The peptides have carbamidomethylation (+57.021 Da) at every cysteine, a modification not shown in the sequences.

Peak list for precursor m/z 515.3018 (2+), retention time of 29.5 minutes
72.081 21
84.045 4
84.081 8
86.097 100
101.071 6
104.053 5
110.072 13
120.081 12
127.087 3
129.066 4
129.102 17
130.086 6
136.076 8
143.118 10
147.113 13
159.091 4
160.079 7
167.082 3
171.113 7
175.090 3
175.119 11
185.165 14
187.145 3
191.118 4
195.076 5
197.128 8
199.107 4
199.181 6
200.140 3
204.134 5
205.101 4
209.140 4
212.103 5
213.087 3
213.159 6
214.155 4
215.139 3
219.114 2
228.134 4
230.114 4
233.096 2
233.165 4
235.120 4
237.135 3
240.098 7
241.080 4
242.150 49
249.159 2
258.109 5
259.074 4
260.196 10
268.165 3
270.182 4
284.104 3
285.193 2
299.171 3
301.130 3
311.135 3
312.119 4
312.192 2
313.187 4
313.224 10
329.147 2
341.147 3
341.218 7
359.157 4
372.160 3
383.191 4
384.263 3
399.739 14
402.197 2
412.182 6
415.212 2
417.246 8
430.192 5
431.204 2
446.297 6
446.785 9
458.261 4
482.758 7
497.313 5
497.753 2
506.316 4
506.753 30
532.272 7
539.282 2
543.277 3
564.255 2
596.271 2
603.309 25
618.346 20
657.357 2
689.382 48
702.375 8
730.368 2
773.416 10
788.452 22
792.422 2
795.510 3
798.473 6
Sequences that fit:
#1 AGLVAGDSVIK - 99%
Modified residues: none
Elemental formula: C45H80N12O15
Precursor error: +2.4 ppm
Observed mass: 1028.589 Da
Order taken from the database: A1-G2, G6-D7, S8-V9
Annotated peaks: y1+ +K at 147.113; y2+ +I at 260.196; y4+ +SV at 446.297; y6+ +GD at 618.346; y7+ +A at 689.382; y8+ +V at 788.452; b2+ +AG at 129.066; b3+ +L at 242.150; b4+ +V at 341.218; y1-H2O+ at 129.102; y1-NH3+ at 130.086; a2+ at 101.071; a3+ at 214.155; a4+ at 313.224; internal GL-CO at 143.118; internal GL at 171.113; internal LV-CO at 185.165; internal LV at 213.159; internal VAG at 228.134; internal GLV at 270.182; internal GDSV at 359.157; imm(V) at 72.081; imm(K-NH3) at 84.081; imm(L/I) at 86.097

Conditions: This one is from Psylliodes chrysocephalus. Experimental condition: material: whole body, adult females (pool of 4). Digest: trypsin. Instrument = Q Exactive; fragmentation = HCD.